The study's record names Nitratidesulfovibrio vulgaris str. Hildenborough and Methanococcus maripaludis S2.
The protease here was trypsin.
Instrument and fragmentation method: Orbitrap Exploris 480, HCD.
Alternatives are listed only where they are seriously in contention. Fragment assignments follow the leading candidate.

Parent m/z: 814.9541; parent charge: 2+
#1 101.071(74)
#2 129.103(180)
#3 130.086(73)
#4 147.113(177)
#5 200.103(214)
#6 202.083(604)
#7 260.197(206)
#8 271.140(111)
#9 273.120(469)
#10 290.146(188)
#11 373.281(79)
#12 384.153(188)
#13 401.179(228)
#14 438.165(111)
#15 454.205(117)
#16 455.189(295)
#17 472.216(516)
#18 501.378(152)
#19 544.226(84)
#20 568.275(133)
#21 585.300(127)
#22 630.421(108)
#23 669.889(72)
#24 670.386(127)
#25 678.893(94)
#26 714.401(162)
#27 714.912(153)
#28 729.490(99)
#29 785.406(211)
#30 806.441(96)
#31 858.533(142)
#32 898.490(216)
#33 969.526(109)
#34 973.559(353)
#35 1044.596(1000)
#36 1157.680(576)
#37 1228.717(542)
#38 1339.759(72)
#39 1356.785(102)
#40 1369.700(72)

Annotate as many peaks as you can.
y1+ +K 147.113, y2+ +L 260.197, y3+ +I 373.281, y4+ +K 501.378, y5+ +E 630.421, y6+ +V 729.490, y7+ +E 858.533, y8+ +D 973.559, y9+ +A 1044.596, y10+ +I 1157.680, y11+ +A 1228.717, y12+ +Q 1356.785, y12++ 678.893, b2+ +SN 202.083, b3+ +A 273.120, b4+ +Q 401.179, b5+ +A 472.216, b6+ +I 585.300, b13+ 1369.700, y1-H2O+ 129.103, y1-NH3+ 130.086, y12-NH3+ 1339.759, y12-H2O++ 669.889, b4-NH3+ 384.153, b5-H2O+ 454.205, b5-NH3+ 455.189, b6-NH3+ 568.275, parent-NH3++ 806.441, internal AQ 200.103, internal AQA 271.140, immonium Q 101.071

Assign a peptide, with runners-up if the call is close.
SNAQAIADEVEKILK - very strong